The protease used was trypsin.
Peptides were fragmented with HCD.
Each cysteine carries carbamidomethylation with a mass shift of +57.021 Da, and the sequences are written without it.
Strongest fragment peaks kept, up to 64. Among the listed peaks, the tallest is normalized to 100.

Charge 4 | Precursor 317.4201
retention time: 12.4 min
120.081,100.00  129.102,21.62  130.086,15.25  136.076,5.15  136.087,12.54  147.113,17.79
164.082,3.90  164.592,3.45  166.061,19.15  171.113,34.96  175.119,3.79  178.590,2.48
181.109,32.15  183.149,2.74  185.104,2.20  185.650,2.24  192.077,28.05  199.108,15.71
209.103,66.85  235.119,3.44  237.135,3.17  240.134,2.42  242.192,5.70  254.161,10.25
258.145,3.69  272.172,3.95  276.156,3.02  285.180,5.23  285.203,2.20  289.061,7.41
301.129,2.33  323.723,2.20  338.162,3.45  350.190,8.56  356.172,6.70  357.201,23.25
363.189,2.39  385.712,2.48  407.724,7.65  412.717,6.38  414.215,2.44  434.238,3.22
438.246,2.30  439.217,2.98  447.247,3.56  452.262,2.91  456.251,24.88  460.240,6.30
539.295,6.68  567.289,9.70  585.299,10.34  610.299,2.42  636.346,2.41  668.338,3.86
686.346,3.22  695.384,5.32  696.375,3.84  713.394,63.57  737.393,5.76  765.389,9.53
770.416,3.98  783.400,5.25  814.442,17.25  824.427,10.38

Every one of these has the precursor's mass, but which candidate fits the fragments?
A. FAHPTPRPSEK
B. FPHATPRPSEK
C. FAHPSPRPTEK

Answer: A

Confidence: firm, 99%
Interpreted peaks:
120.081 imm(F)
129.102 y1-H2O
130.086 y1-NH3
147.113 y1
171.113 internal PT-CO
178.590 b3^2+
181.109 internal AH-CO
199.108 internal PT
209.103 internal AH
235.119 internal HP
254.161 internal PR
258.145 y2-H2O
276.156 y2
338.162 b3-H2O
350.190 y9^3+
356.172 b3
357.201 y6^2+
363.189 y3
407.724 y7^2+
438.246 internal PRPS
447.247 y8-H2O^2+
452.262 internal PTPR
456.251 y8^2+
460.240 y4
567.289 internal PRPSE
636.346 internal PTPRPS
695.384 y6-H2O
696.375 y6-NH3
713.394 y6
814.442 y7